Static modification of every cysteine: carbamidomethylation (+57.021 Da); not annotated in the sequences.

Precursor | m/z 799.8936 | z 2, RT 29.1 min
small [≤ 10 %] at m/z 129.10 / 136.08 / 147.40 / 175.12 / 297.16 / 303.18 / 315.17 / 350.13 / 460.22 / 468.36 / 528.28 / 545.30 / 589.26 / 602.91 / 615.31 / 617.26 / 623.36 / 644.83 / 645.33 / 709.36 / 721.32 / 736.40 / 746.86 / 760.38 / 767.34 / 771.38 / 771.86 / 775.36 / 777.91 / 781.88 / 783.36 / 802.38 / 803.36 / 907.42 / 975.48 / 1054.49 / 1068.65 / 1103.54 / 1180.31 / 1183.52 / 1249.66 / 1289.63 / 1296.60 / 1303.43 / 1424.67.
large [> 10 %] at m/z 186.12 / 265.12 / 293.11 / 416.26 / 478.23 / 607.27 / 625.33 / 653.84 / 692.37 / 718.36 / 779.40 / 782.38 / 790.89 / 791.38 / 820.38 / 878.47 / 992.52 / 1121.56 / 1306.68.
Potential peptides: {"YEGKENVSFELQR": 0.99}
PTMs: none; Matched intensity: 90%; Bond coverage: 12 of 12; Observed mass: 1597.773 Da; Residues whose order the peaks leave open: none
Matched peaks: [(175.12, "y1 +R"), (303.18, "y2 +Q"), (416.26, "y3 +L"), (545.30, "y4 +E"), (692.37, "y5 +F"), (779.40, "y6 +S"), (878.47, "y7 +V"), (992.52, "y8 +N"), (1121.56, "y9 +E"), (1249.66, "y10 +K"), (625.33, "y10++"), (1306.68, "y11 +G"), (653.84, "y11++"), (718.36, "y12++ +E"), (293.11, "b2 +YE"), (350.13, "b3 +G"), (478.23, "b4 +K"), (607.27, "b5 +E"), (721.32, "b6 +N"), (820.38, "b7 +V"), (907.42, "b8 +S"), (1054.49, "b9 +F"), (1183.52, "b10 +E"), (1296.60, "b11 +L"), (1424.67, "b12 +Q"), (528.28, "y4-NH3"), (975.48, "y8-NH3"), (1103.54, "y9-H2O"), (644.83, "y11-H2O++"), (645.33, "y11-NH3++"), (709.36, "y12-H2O++"), (460.22, "b4-H2O"), (589.26, "b5-H2O"), (802.38, "b7-H2O"), (803.36, "b7-NH3"), (265.12, "a2"), (790.89, "prec-H2O++"), (791.38, "prec-NH3++"), (186.12, "internal GK"), (297.16, "internal EGK-H2O"), (315.17, "internal EGK"), (136.08, "imm Y")]

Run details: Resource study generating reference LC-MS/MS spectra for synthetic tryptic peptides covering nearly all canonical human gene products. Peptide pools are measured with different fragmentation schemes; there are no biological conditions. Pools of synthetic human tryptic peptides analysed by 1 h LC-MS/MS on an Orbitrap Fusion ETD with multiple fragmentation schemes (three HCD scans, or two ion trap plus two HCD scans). Recorded for this sample: run type: standard. Spectra were acquired by HCD fragmentation. The peptides are synthetic standards.